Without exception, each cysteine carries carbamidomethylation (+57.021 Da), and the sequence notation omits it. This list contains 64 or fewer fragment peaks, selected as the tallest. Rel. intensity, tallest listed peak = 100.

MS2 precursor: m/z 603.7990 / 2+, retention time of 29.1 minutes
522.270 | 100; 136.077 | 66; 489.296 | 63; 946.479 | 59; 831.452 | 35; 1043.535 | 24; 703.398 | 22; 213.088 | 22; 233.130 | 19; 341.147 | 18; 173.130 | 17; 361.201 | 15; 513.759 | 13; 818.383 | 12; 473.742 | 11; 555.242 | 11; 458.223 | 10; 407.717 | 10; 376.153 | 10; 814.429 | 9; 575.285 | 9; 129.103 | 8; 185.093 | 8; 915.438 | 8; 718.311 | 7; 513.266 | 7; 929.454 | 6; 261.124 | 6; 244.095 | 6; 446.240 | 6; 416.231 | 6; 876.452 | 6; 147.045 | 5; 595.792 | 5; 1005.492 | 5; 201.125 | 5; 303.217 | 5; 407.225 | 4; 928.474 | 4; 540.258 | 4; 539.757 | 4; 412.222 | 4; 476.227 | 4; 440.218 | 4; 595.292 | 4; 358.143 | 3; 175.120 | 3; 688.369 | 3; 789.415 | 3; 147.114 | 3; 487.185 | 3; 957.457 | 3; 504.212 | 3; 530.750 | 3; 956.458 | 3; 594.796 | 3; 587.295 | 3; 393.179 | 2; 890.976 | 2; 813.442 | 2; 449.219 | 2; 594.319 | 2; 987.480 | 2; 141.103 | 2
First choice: YPDQVDWRK - 99%
Chemical formula: C55H79N15O16
Monoisotopic mass: 1205.5829 Da
Error: +0.4 ppm
Matched intensity: 81%
Backbone bonds with an ion: 7 of 8
Termini: one end was not made by the enzyme
Stretches of unproven order: V5-D6
Fragment assignments: 147.114 y1 | 303.217 y2 | 489.296 y3 | 703.398 y5 | 831.452 y6 | 416.231 y6^2 | 946.479 y7 | 473.742 y7^2 | 1043.535 y8 | 522.270 y8^2 | 261.124 b2 | 376.153 b3 | 504.212 b4 | 718.311 b6 | 530.750 b8^2 | 129.103 y1-H2O | 587.295 y4-NH3 | 813.442 y6-H2O | 814.429 y6-NH3 | 407.225 y6-H2O^2 | 407.717 y6-NH3^2 | 928.474 y7-H2O | 929.454 y7-NH3 | 513.266 y8-H2O^2 | 513.759 y8-NH3^2 | 358.143 b3-H2O | 487.185 b4-NH3 | 233.130 a2 | 594.796 prec-H2O^2 | 595.292 prec-NH3^2 | 185.093 int(PD-CO) | 213.088 int(PD) | 244.095 int(DQ) | 341.147 int(PDQ) | 440.218 int(PDQV) | 555.242 int(PDQVD) | 136.077 immonium Y | 595.792 prec-NH3^2+i

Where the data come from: The sample was obtained from Trichoplusia ni. Human UBR4/KCMF1/CALM1 E4 ubiquitin ligase complexes (wild type and deletions of the KCMF1 ZZ-DZB domain, the UBR4 BS2 domain or the UBR4 UBL domain) were purified from insect cells. LC-MS identified insect proteins that copurify with the complexes, looking for proteins lost on domain deletion. Digests with three proteases were used to map the native N-termini of the copurified proteins. Each run is a combined search result covering several complex variants. Cleavage enzyme: trypsin. Acquired on Orbitrap Exploris 480 with HCD.